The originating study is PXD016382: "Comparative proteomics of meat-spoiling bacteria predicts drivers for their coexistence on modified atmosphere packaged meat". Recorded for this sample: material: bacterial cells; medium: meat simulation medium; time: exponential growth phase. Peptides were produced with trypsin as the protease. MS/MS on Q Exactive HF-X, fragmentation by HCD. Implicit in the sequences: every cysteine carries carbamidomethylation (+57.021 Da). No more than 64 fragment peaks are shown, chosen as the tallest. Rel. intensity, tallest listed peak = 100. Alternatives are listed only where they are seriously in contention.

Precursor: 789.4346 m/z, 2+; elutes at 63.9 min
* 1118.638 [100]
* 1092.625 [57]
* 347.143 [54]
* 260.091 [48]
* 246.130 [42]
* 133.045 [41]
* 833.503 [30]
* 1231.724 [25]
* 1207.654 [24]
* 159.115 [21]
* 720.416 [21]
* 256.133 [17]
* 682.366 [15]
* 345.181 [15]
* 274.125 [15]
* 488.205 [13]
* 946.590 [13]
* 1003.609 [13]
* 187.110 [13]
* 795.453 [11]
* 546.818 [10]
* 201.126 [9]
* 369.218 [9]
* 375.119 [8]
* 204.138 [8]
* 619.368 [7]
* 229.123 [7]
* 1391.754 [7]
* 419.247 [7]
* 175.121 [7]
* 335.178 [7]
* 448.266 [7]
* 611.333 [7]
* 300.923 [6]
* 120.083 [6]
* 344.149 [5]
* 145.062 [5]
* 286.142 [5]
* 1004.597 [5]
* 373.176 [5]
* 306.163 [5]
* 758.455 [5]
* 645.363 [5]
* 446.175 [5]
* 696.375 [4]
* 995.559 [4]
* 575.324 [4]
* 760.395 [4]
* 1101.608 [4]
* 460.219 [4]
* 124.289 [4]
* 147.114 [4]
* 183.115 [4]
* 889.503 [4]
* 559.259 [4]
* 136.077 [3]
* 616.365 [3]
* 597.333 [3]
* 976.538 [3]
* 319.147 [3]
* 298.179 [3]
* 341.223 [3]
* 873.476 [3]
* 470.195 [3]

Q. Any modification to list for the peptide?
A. Yes, it is modified: deamidation on N5.

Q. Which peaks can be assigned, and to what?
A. Imm-C(cam) = 133.045, a2 = 159.115, y1 = 175.121, int SI-H2O = 183.115, b2 = 187.110, int SI = 201.126, int IN[Deamidated] = 229.123, int CI-CO = 246.130, int CI = 274.125, int IN[Deamidated]G = 286.142, y2 = 306.163, a3 = 319.147, b3 = 347.143, y3 = 419.247, int CIN[Deamidated]G = 446.175, y11²⁺ = 616.365, y5 = 619.368, y12²⁺ = 696.375, y6 = 720.416, y7 = 833.503, y8 = 946.590, y9 = 1003.609, y10-NH3 = 1101.608, y10 = 1118.638, y11 = 1231.724, y12 = 1391.754

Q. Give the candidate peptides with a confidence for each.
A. SVCIN[Deamidated]GIITSILMR
Conf.: 99%
Other candidates: none close

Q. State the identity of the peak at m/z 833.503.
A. The ion at m/z 833.503 is y7, corresponding to the last 7 residues (ITSILMR), charge 1+.

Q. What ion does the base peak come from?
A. The annotation at m/z 1118.638 is y10, which stands for the last 10 residues (NGIITSILMR), charge 1+.